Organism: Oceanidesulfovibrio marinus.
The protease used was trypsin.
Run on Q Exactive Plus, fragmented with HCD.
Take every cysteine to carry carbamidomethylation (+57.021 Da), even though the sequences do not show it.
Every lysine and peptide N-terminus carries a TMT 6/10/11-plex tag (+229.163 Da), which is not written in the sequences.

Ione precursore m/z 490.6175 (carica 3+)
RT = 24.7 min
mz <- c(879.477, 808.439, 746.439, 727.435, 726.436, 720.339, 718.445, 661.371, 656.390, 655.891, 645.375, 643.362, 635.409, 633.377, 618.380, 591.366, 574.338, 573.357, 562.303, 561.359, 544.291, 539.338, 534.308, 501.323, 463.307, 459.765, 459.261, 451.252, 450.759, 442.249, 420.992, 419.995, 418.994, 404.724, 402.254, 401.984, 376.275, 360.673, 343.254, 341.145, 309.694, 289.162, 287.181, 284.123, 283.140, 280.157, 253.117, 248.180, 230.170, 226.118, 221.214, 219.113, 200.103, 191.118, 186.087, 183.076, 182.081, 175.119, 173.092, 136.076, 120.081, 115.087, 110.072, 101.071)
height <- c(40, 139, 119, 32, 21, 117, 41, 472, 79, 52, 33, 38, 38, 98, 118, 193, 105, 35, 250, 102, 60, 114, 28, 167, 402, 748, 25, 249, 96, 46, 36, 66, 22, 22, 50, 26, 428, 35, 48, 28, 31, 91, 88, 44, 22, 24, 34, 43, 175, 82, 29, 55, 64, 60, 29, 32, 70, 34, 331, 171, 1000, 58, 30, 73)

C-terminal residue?
Lysine, i.e. K.

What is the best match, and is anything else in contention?
TSGSVFAQSK
Probability: 0.99

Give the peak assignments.
y1 at 376.275, y2 at 463.307, y3 at 591.366, b4 at 562.303, b5 at 661.371, b6 at 808.439, b7 at 879.477, y3-H2O at 573.357, y3-NH3 at 574.338, y3-H2O(2+) at 287.181, y4-NH3 at 645.375, b4-H2O at 544.291, b5-H2O at 643.362, a4 at 534.308, a5 at 633.377, int. FA-CO at 191.118, int. AQ at 200.103, int. FA at 219.113, imm(Q) at 101.071, imm(F) at 120.081, cleaved tag at 230.170

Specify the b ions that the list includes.
b4, b5, b6 and b7.

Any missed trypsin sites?
Missed sites: 0.

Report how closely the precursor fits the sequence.
A theoretical m/z of 490.6170 puts the error at +1.0 ppm.

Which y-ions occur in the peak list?
y1, y2 and y3.